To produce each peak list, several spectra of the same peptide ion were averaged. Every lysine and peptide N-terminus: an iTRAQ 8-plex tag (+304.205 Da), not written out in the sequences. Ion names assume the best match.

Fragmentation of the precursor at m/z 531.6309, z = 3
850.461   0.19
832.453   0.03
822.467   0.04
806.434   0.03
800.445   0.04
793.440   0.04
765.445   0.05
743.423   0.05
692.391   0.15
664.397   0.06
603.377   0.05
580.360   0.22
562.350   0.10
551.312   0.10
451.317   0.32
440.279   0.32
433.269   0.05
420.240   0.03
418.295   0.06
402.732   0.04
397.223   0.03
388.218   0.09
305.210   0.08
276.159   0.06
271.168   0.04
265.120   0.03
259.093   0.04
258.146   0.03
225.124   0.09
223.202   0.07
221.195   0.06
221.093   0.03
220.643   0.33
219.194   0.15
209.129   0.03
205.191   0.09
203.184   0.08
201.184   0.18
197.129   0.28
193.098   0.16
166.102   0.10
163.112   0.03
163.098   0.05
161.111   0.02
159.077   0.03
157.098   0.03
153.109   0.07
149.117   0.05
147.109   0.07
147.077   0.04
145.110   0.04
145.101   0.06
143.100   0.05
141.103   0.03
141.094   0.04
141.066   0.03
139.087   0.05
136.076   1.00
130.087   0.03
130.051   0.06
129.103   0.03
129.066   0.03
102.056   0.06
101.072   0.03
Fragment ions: 102.056: immonium E | 136.076: immonium Y | 305.210: cleaved tag | 451.317: y1 | 562.350: y2-H2O | 580.360: y2 | 664.397: a3 | 692.391: b3 | 743.423: y3 | 765.445: a4 | 793.440: b4 | 800.445: y4 | 822.467: a5 | 832.453: b5-H2O | 850.461: b5
Interpretation: Q[-17.0265]LYTGYEK, 99%
PTMs: cyclisation to pyroglutamate on Q1
Chemical formula: C60[13C]14H113N15[15N]2O21
Calculated mass: 1591.8707 Da
Protein: Citrate synthase (gltA, P0ABH7)
Location: 411-418
Protein's organism: Escherichia coli
Order taken from the database: Q1-Y3

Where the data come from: Sample source (organism): Escherichia coli. MS/MS fragmentation: HCD.